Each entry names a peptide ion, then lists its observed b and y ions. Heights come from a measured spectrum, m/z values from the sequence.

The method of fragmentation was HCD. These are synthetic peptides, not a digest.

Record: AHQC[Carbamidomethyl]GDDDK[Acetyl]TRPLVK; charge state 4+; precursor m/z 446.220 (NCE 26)
147.113 19 y1+
209.103 24 b2+
228.663 2 y4++
246.181 7 y2+
249.100 4 b4++
277.611 7 b5++
306.713 3 y5++
333.538 2 y8+++
335.124 9 b6++
337.162 19 b3+
357.237 27 y6++
371.880 4 y9+++
442.290 32 y7++
456.318 12 y4+
482.573 2 y12+++
497.193 10 b4+
499.803 47 y8++
554.214 17 b5+
557.317 100 y9++
570.946 2 y14+++
612.419 4 y5+
614.830 63 y10++
643.341 32 y11++
669.241 8 b6+
713.467 7 y6+

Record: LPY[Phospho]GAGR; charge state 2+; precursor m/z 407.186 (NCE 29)
175.119 1 y1+
211.144 1 b2+
350.644 100 y6++
360.199 5 y4+
603.229 11 y5+
700.281 15 y6+

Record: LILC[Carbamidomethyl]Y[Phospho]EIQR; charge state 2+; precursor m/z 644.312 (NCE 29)
175.119 8 y1+
227.175 42 b2+
303.178 7 y2+
340.259 5 b3+
416.262 5 y3+
474.686 24 y6++
531.228 81 y7++
545.304 7 y4+
587.770 6 y8++
788.334 36 y5+
872.362 1 b6+
948.365 62 y6+
1061.449 100 y7+
1174.533 4 y8+

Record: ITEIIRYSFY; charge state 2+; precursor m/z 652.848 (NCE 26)
182.081 30 y1+
215.139 39 b2+
329.150 28 y2+
344.182 23 b3+
416.182 3 y3+
445.261 1 b7++
457.266 13 b4+
488.777 4 b8++
545.782 2 y8++
562.311 2 b9++
570.350 3 b5+
579.245 3 y4+
596.306 6 y9++
726.451 11 b6+
735.346 30 y5+
848.430 59 y6+
889.514 9 b7+
961.514 45 y7+
976.546 38 b8+
1090.557 100 y8+
1123.615 31 b9+
1191.604 42 y9+

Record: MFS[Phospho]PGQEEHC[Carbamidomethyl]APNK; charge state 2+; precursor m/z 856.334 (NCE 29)
147.113 3 y1+
261.156 5 y2+
279.116 8 b2+
358.208 41 y3+
429.246 13 y4+
446.115 24 b3+
556.743 19 y9++
585.254 5 y10++
589.276 11 y5+
600.189 1 b5+
633.780 100 y11++
717.279 12 y12++
726.335 13 y6+
783.281 1 b13++
790.814 2 y13++
855.378 12 y7+
984.420 15 y8+
1112.479 13 y9+
1123.391 2 b9+
1169.500 7 y10+
1266.553 36 y11+
1283.422 2 b10+
1354.459 7 b11+

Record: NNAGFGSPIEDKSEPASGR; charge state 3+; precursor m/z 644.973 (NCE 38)
175.119 7 y1+
229.093 60 b2+
232.140 5 y2+
300.130 22 b3+
319.172 7 y3+
357.152 6 b4+
390.210 6 y4+
416.220 1 y8++
473.733 5 y9++
487.262 100 y5+
538.254 7 y10++
594.796 8 y11++
616.305 20 y6+
643.323 50 y12++
686.839 10 y13++
703.337 65 y7+
715.350 13 y14++
788.884 2 y15++
817.394 7 y16++
831.432 49 y8+
852.913 2 y17++
946.459 43 y9+
1075.501 43 y10+
1188.585 15 y11+
1285.638 33 y12+
1429.692 2 y14+

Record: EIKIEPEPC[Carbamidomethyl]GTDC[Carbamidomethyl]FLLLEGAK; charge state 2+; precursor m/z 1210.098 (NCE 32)
147.113 25 y1+
243.134 19 b2+
275.171 55 y3+
371.229 77 b3+
404.214 50 y4+
484.313 99 b4+
517.298 64 y5+
613.356 100 b5+
630.382 50 y6+
710.408 12 b6+
743.466 13 y7+
790.876 47 y14++
838.868 14 b14++
839.451 25 b7+
895.410 19 b15++
903.924 18 y16++
1050.565 31 y9+
1089.035 28 y19++
1323.661 8 y12+
1580.745 95 y14+
1806.840 92 y16+
1935.883 23 y17+

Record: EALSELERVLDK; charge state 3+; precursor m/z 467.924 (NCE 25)
147.113 3 y1+
201.087 3 b2+
262.140 2 y2+
315.700 1 y5++
380.222 4 y6++
436.764 15 y7++
501.285 23 y8++
544.801 100 y9++
601.343 26 y10++
636.862 3 y11++

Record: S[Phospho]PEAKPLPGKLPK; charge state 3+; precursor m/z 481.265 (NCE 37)
147.113 19 y1+
244.166 70 y2+
320.213 45 y6++
357.250 17 y3+
425.281 5 y8++
485.345 4 y4+
489.329 6 y9++
524.847 2 y10++
542.366 28 y5+
589.369 5 y11++
637.895 2 y12++
639.419 100 y6+
752.503 4 y7+
849.556 34 y8+
977.651 2 y9+
1048.688 2 y10+

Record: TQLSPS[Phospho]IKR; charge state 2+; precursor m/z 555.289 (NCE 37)
175.119 26 y1+
230.114 100 b2+
303.214 4 y2+
340.678 4 y5++
343.198 11 b3+
416.298 6 y3+
430.230 3 b4+
583.296 2 y4+
680.349 3 y5+
767.381 6 y6+
880.465 9 y7+

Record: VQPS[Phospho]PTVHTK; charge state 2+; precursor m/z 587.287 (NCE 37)
147.113 18 y1+
228.134 87 b2+
248.160 32 y2+
341.698 7 y6++
385.219 92 y3+
473.723 47 y8++
484.288 23 y4+
537.753 8 y9++
585.336 13 y5+
682.388 100 y6+
946.439 25 y8+